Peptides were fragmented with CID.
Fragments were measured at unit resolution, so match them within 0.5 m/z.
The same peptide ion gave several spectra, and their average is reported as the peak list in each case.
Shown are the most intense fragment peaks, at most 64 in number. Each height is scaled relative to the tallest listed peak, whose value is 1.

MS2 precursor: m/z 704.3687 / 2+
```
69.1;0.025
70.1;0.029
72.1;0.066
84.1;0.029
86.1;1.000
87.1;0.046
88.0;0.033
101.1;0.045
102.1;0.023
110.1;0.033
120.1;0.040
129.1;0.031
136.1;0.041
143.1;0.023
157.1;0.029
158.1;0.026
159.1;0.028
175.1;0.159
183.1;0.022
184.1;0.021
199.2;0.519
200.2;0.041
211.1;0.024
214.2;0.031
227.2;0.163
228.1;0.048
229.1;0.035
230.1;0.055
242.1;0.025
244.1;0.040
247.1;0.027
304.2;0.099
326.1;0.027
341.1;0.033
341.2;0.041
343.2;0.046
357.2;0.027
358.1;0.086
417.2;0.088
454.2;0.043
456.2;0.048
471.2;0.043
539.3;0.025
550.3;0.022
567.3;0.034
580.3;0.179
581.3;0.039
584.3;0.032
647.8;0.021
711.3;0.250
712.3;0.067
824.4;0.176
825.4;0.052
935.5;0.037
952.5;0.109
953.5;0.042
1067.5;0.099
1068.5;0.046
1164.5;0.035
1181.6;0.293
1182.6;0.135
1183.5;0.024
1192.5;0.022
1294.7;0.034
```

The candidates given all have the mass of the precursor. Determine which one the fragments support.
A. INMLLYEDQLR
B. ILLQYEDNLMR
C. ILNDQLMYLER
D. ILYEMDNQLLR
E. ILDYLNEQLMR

C (ILNDQLMYLER). Series b and y, matched ions: 4 for A, 6 for B, 15 for C, 5 for D and 5 for E.

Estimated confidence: 99%
Fragment matches:
ion	m/z
imm. Y	136.1
y1-H2O	157.1
y1	175.1
a2	199.2
b2	227.2
y2	304.2
b3	341.2
y3	417.2
b4	456.2
b5-NH3	567.3
y4	580.3
y4 M+1	581.3
b5	584.3
y10(2+)	647.8
y5	711.3
y5 M+1	712.3
y6	824.4
y6 M+1	825.4
y7-NH3	935.5
y7	952.5
y7 M+1	953.5
y8	1067.5
y8 M+1	1068.5
y9-NH3	1164.5
y9	1181.6
y9 M+1	1182.6
y10	1294.7